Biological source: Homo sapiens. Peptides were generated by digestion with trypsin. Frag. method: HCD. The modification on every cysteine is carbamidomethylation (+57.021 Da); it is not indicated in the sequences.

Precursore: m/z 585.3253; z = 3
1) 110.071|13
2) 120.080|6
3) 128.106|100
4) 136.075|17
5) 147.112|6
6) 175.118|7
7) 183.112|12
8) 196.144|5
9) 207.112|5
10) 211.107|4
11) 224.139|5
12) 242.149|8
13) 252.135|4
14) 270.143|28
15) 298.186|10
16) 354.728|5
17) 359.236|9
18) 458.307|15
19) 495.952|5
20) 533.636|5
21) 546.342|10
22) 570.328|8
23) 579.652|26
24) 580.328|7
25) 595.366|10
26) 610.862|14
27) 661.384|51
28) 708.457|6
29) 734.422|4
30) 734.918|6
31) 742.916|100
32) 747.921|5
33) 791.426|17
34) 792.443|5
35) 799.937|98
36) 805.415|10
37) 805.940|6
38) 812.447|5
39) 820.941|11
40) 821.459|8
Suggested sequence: [Acetyl]-INYTEGRAVLHVALR
Est. probability: 0.99
Other candidates: none close
Modifications: acetylation on the N-terminus | Elemental formula: C78H128N24O22 | Calculated monoisotopic mass: 1752.9635 Da | Precursor error: -5.4 ppm | Protein: Glucose-6-phosphate isomerase (GPI, P06744) | Protein positions: 90-104
Assignments:
- 175.118: y(1)
- 359.236: y(3)
- 458.307: y(4)
- 595.366: y(5)
- 298.186: y(5)^2+
- 354.728: y(6)^2+
- 546.342: y(10)^2+
- 610.862: y(11)^2+
- 661.384: y(12)^2+
- 742.916: y(13)^2+
- 799.937: y(14)^2+
- 270.143: b(2)
- 791.426: y(14)-NH3^2+
- 252.135: b(2)-H2O
- 128.106: a(1)
- 242.149: a(2)
- 579.652: precursor-NH3^3+
- 110.071: immonium H
- 136.075: immonium Y